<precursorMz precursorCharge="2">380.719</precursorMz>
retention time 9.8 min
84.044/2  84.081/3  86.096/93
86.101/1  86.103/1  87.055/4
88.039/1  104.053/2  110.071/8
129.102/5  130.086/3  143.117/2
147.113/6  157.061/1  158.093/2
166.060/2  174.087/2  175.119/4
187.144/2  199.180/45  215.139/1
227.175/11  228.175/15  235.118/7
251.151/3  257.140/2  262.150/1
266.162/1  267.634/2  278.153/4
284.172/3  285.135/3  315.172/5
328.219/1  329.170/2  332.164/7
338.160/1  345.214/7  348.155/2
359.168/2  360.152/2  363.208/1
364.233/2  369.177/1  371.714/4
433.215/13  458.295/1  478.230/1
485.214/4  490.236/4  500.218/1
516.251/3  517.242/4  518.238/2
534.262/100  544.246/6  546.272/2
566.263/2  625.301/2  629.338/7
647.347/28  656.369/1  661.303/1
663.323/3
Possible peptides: {"ILTGNSR": "95%"}
Mods: none; Molecular formula: C31H57N11O11; Theoretical neutral mass: 759.4239 Da; Matched intensity: 71%; Backbone bonds with an ion: 5 of 6
What each peak is:
* 175.119 = y1
* 262.150 = y2
* 433.215 = y4
* 534.262 = y5
* 267.634 = y5 2+
* 647.347 = y6
* 227.175 = b2
* 328.219 = b3
* 158.093 = y1-NH3
* 359.168 = y3-NH3
* 516.251 = y5-H2O
* 517.242 = y5-NH3
* 629.338 = y6-H2O
* 315.172 = y6-H2O 2+
* 199.180 = a2
* 371.714 = prec-H2O 2+
* 187.144 = LT-CO internal
* 215.139 = LT internal
* 360.152 = TGNS internal
* 86.096 = imm L/I
* 87.055 = imm N

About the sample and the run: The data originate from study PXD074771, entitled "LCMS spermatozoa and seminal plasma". The sample was sourced from Equus caballus. Sample details: material: seminal plasma. Digestion: trypsin. Acquisition details: instrument Q Exactive HF, fragmentation HCD.